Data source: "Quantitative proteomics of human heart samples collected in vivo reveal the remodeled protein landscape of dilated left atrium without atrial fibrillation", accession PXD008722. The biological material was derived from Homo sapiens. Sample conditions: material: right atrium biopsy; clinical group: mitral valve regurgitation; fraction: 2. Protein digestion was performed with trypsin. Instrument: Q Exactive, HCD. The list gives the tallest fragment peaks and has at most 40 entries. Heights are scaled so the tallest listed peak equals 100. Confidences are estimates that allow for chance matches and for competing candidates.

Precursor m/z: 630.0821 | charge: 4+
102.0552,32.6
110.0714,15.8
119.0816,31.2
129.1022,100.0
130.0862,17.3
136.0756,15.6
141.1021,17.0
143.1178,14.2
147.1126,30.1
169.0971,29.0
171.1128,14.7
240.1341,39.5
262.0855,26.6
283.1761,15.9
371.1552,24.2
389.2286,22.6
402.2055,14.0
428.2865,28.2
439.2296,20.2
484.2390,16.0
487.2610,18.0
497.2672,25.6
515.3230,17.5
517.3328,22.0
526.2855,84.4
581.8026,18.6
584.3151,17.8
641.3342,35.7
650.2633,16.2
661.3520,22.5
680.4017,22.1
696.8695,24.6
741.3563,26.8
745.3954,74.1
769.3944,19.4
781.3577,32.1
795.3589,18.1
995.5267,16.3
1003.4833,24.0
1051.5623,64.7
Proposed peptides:
* GSLGPTLTTEAPAAAQPGKQGPPGTGR: probable
Share of listed intensity explained: 46% | Species: Homo sapiens | Order not fixed by the main ion series: G1-A11, A14-Q16, P17-K19, P23-R27
Peak labels: immonium E at 102.06, b3-H2O+ at 240.13, PGK internal at 283.18, PAAAQ internal at 439.23, y5+ at 487.26, y16+++ at 497.27, y11++ at 526.29, y12-NH3++ at 581.80, y6+ at 584.32, y7+ at 641.33, y14++ at 661.35, y15++ at 696.87, y16++ at 745.40, y8+ at 769.39, y11+ at 1051.56